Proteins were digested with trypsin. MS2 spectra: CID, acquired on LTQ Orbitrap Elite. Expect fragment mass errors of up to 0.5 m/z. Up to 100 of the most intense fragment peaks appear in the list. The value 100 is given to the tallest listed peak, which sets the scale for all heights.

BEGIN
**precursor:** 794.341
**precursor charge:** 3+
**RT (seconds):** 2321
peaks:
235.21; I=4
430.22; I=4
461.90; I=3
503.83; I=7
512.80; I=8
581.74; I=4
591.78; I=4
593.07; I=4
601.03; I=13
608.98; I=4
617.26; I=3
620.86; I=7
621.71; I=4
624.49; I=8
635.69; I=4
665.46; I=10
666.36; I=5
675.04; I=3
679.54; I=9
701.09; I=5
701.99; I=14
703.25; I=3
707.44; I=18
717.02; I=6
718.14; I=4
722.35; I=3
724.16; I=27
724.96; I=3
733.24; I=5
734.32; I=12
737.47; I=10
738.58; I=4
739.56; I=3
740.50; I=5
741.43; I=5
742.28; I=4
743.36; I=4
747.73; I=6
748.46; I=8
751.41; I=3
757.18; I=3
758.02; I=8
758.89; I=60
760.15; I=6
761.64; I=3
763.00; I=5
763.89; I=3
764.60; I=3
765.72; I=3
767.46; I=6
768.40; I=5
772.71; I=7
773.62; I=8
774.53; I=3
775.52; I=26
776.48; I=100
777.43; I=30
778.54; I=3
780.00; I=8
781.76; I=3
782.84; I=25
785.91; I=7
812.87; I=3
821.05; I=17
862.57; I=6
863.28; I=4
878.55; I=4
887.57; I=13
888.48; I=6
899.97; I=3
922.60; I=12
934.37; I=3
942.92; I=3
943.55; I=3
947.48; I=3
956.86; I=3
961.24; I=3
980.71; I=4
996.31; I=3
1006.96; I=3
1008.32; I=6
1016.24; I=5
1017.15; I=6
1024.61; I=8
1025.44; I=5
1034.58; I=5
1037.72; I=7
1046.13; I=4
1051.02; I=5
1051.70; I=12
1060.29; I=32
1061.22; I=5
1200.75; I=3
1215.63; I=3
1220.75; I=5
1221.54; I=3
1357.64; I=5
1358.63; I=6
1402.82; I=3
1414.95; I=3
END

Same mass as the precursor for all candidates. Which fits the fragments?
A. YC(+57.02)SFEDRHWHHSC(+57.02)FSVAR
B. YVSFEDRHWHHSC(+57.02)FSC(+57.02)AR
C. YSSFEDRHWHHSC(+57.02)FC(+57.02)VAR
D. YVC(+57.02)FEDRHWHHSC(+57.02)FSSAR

Result: B, YVSFEDRHWHHSC(+57.02)FSC(+57.02)AR. b and y ions matched in the spectrum: 2 for A, 15 for B, 2 for C and 2 for D.

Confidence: firm
Fragment annotation: a2 235.21 | y8 2+ 512.80 | y10-H2O 2+ 665.46 | b10 2+ 679.54 | b12-NH3 2+ or b12-H2O 2+ 782.84 | y12 2+ 821.05 | y13 2+ 878.55 | y7 887.57 | y7 isotope 888.48 | y14 2+ 942.92 | b8 1034.58 | y16 2+ 1060.29 | b10 1357.64